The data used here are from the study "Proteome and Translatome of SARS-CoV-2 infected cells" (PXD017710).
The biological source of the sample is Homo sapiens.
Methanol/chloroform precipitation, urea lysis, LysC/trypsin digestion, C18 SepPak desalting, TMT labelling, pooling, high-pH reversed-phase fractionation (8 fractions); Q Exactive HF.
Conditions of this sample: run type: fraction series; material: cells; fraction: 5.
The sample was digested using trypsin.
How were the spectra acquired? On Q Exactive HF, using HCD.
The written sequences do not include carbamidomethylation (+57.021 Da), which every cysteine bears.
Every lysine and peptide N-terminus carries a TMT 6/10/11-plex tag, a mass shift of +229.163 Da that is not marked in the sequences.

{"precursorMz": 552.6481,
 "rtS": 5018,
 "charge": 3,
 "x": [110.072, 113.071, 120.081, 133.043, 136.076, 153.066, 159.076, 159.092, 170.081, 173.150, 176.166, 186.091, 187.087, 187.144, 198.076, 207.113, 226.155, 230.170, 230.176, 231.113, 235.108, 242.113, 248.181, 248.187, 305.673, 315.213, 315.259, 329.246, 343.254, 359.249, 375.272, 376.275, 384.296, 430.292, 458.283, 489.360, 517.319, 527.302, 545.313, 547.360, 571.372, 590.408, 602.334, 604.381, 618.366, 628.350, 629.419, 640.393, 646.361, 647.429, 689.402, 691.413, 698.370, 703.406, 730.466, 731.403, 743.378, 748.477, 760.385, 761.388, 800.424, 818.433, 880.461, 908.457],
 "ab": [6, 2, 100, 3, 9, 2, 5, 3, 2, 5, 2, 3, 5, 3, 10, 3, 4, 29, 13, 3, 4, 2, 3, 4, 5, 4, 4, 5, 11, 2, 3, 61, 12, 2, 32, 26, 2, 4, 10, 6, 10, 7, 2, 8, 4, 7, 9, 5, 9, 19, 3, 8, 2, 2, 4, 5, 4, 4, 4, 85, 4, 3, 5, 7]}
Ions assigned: immonium F 120.081, int. TG 159.076, intact tag 230.170, y4-H2O++ 315.213, a1 315.259, b1 343.254, y1-NH3 359.249, y1 376.275, b2 458.283, y2 489.360, a3 517.319, b3-H2O 527.302, b3 545.313, y3 590.408, a4 618.366, b4-H2O 628.350, y4-H2O 629.419, b4 646.361, y4 647.429, y5-H2O 730.466, b5-H2O 743.378, y5 748.477, b5 761.388, a6 880.461, b6 908.457
Best match: LDSTDFTGTIK
Certainty: high
Modifications: only the fixed ones
Chemical formula: C68[13C]8H124N14[15N]2O24
Monoisotopic mass: 1654.9183 Da
Precursor mass error: +2.5 ppm
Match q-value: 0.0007
Species: Homo sapiens